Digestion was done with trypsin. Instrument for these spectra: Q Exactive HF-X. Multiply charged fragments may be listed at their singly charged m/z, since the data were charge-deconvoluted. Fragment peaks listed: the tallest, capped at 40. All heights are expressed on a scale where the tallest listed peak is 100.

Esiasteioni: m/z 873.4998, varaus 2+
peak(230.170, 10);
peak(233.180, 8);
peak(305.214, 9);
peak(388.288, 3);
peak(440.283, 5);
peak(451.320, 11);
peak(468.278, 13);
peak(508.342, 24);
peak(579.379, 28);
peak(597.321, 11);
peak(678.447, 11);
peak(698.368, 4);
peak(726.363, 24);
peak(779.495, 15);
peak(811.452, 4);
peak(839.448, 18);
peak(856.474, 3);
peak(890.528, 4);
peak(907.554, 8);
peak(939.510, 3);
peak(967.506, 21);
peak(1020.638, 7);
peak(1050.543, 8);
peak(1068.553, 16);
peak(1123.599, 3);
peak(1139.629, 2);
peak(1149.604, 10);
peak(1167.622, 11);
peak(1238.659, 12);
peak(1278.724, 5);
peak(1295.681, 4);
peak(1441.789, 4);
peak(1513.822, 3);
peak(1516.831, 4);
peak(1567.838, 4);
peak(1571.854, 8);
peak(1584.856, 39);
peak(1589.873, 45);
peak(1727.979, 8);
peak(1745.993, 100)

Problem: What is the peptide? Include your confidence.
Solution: [TMTpro]-YEELQTVAGK[TMTpro]
Reliability: very high, 99%
Alternatives: -

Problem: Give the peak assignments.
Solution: 305.214 = intact tag; 440.283 = a_1; 451.320 = y_1; 468.278 = b_1; 508.342 = y_2; 579.379 = y_3; 597.321 = b_2; 678.447 = y_4; 698.368 = a_3; 726.363 = b_3; 779.495 = y_5; 811.452 = a_4; 839.448 = b_4; 890.528 = y_6-NH3; 907.554 = y_6; 939.510 = a_5; 967.506 = b_5; 1020.638 = y_7; 1050.543 = b_6-H2O; 1068.553 = b_6; 1139.629 = a_7; 1149.604 = b_7-H2O; 1167.622 = b_7; 1238.659 = b_8; 1278.724 = y_9; 1295.681 = b_9; 1745.993 = p

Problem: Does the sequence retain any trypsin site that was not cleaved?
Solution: Zero.

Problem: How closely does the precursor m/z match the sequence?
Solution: The expected m/z is 873.5001, making the error -0.3 ppm.

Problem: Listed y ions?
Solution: y1, y2, y3, y4, y5, y6, y7 and y9.